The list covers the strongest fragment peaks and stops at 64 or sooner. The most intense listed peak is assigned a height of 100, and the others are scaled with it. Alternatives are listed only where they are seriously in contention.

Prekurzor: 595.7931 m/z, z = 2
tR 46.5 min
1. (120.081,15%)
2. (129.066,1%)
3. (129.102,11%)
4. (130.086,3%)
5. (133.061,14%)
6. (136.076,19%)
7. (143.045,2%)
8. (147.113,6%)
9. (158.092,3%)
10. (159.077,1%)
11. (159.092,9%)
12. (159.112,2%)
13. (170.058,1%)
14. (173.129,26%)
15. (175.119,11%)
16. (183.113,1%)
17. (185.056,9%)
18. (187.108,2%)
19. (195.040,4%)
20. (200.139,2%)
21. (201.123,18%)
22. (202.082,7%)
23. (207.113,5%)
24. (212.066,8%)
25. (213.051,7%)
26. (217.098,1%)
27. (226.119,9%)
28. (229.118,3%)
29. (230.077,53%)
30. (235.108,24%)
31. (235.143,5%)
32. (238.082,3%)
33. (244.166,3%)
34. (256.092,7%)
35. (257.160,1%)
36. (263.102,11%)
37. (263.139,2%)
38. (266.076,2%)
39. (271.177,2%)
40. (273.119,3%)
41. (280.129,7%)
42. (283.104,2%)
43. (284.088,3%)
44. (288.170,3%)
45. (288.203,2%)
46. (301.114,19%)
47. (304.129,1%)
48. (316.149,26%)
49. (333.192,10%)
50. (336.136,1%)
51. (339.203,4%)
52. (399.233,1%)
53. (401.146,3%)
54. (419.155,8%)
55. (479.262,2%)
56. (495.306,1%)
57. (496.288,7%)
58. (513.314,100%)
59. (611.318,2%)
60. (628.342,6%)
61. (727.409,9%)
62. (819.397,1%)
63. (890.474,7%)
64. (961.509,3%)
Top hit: DNAYVDPQLR
Chance of being right: 0.99
PTMs: none
Calculated monoisotopic mass: 1189.5728 Da
Precursor mass error: -0.9 ppm
Explained intensity: 59%
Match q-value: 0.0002
Stretches of unproven order: D1-N2, P7-Q8
Labelled peaks:
1. (120.081,15%) unassigned
2. (129.066,1%) unassigned
3. (129.102,11%) unassigned
4. (130.086,3%) unassigned
5. (133.061,14%) unassigned
6. (136.076,19%) immonium Y
7. (143.045,2%) unassigned
8. (147.113,6%) unassigned
9. (158.092,3%) y1-NH3
10. (159.077,1%) unassigned
11. (159.092,9%) unassigned
12. (159.112,2%) unassigned
13. (170.058,1%) unassigned
14. (173.129,26%) unassigned
15. (175.119,11%) y1
16. (183.113,1%) unassigned
17. (185.056,9%) unassigned
18. (187.108,2%) unassigned
19. (195.040,4%) unassigned
20. (200.139,2%) unassigned
21. (201.123,18%) unassigned
22. (202.082,7%) a2
23. (207.113,5%) AY-CO internal
24. (212.066,8%) b2-H2O
25. (213.051,7%) b2-NH3
26. (217.098,1%) unassigned
27. (226.119,9%) PQ internal
28. (229.118,3%) unassigned
29. (230.077,53%) b2
30. (235.108,24%) AY internal
31. (235.143,5%) YV-CO internal
32. (238.082,3%) unassigned
33. (244.166,3%) unassigned
34. (256.092,7%) unassigned
35. (257.160,1%) unassigned
36. (263.102,11%) unassigned
37. (263.139,2%) YV internal
38. (266.076,2%) unassigned
39. (271.177,2%) y2-NH3
40. (273.119,3%) a3
41. (280.129,7%) unassigned
42. (283.104,2%) b3-H2O
43. (284.088,3%) b3-NH3
44. (288.170,3%) unassigned
45. (288.203,2%) y2
46. (301.114,19%) b3
47. (304.129,1%) unassigned
48. (316.149,26%) unassigned
49. (333.192,10%) unassigned
50. (336.136,1%) unassigned
51. (339.203,4%) PQL internal
52. (399.233,1%) y3-NH3
53. (401.146,3%) unassigned
54. (419.155,8%) unassigned
55. (479.262,2%) unassigned
56. (495.306,1%) y4-H2O
57. (496.288,7%) y4-NH3
58. (513.314,100%) y4
59. (611.318,2%) y5-NH3
60. (628.342,6%) y5
61. (727.409,9%) y6
62. (819.397,1%) unassigned
63. (890.474,7%) y7
64. (961.509,3%) y8

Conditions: Digestion enzyme: trypsin. Which instrument? Q Exactive.